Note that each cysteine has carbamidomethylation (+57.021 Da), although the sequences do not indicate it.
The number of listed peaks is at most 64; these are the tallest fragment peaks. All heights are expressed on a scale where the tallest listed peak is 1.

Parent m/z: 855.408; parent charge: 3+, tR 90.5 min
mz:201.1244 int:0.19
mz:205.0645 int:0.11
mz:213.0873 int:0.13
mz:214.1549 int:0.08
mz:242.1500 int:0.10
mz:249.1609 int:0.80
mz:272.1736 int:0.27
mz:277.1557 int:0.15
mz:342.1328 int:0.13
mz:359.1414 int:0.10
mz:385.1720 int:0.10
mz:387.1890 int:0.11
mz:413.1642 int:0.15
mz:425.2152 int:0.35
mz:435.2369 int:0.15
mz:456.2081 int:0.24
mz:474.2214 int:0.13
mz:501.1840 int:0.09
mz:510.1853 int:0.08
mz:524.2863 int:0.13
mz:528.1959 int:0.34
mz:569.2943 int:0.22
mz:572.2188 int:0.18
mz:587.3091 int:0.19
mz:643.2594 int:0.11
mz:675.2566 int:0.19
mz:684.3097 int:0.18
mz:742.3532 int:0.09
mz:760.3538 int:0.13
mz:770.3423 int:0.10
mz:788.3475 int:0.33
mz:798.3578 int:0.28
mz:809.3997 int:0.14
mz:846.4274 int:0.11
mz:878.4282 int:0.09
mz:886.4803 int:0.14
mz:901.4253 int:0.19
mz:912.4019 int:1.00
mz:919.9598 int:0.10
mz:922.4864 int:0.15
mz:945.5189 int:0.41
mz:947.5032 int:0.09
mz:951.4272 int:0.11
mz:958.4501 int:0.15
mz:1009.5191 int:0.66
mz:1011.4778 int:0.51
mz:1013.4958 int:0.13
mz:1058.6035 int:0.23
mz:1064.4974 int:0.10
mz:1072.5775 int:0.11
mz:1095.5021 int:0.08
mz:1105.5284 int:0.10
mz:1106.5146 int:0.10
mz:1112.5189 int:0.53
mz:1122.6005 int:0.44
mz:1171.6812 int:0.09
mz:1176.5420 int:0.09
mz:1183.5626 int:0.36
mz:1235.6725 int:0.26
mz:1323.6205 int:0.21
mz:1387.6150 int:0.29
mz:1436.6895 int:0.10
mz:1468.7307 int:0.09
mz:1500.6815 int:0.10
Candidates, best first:
- YIPDEADFLLGM(+15.99)ATVNNCVSYR	confident, 99%
Modified residues: oxidation on M12
Formula: C112H170N28O37S2
Calculated monoisotopic mass: 2563.1723 Da
Intensity explained: 42%
Source protein: Caspase-8 (CASP8, Q14790)
Residues: 392-413
Taxon: Homo sapiens
Ion assignments:
- 249.1609: a2
- 277.1557: b2
- 342.1328: PDE internal
- 425.2152: y3
- 524.2863: y4
- 528.1959: PDEAD internal
- 684.3097: y5
- 798.3578: y6
- 912.4019: y7
- 1011.4778: y8
- 1064.4974: b9
- 1095.5021: y9-NH3
- 1112.5189: y9
- 1183.5626: y10
- 1323.6205: y12-CH4SO
- 1387.6150: y12
- 1500.6815: y13
Apparently also in the isolation window: SLSDALISLQM(+15.99)VYPR (2+, m/z 854.96): b2 201.1244, y2 272.1736, y3 435.2369, b5 474.2214, b6 587.3091, y6 809.3997, y7 922.4864, y8 1009.5191, y9 1122.6005

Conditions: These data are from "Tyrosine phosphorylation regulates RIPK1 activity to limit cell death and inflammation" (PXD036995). Species of origin: Homo sapiens. Recorded for this sample: strain: HEK293T; material: cells; genotype: overexpression of Flag-tagged human RIPK1; treatment: anti-Flag pull-down of Flag-RIPK1; extract: anti-Flag immunoprecipitate, in-gel tryptic digest. Protease: trypsin. The instrument was Orbitrap Fusion, and the fragmentation method was HCD.